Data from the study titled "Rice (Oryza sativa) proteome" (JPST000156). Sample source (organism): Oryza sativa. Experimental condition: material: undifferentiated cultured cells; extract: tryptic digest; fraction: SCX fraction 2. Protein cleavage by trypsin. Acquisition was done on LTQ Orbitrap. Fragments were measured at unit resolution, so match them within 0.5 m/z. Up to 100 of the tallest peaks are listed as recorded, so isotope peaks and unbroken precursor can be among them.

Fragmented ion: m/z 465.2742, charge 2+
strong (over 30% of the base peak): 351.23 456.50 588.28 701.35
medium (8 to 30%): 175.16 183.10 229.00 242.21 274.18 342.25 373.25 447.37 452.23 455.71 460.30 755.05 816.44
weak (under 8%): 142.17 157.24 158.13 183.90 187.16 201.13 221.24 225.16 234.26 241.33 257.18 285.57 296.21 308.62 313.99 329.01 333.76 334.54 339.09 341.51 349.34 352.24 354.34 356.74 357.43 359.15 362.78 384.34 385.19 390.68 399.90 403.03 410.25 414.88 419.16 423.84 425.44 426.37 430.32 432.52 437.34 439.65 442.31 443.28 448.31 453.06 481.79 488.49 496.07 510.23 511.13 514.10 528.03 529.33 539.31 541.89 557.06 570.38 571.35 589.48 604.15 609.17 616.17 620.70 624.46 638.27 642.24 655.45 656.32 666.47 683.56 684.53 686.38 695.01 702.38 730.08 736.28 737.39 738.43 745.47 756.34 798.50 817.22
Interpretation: LDIQSVVR
Reliability: 0.99
PTMs: none | Chemical formula: C40H72N12O13 | Share of listed intensity explained: 75% | Backbone bonds with an ion: 7 of 7 | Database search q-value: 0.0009 | Protein's organism: Oryza sativa | Neutral mass: 928.534 Da | Order not shown by the fragments: none
Fragment ions: 175.16 (y1) | 201.13 (a2) | 229.00 (b2) | 257.18 (y2-17) | 274.18 (y2) | 342.25 (b3) | 351.23 (y6(2+)) | 373.25 (y3) | 443.28 (y4-17) | 452.23 (b4-18) | 453.06 (b4-18 isotope) | 456.50 (parent-18(2+)) | 460.30 (y4) | 539.31 (b5-18) | 570.38 (y5-18) | 571.35 (y5-17) | 588.28 (y5) | 589.48 (y5 isotope) | 638.27 (b6-18) | 656.32 (b6) | 701.35 (y6) | 702.38 (y6 isotope) | 737.39 (b7-18) | 798.50 (y7-18) | 816.44 (y7)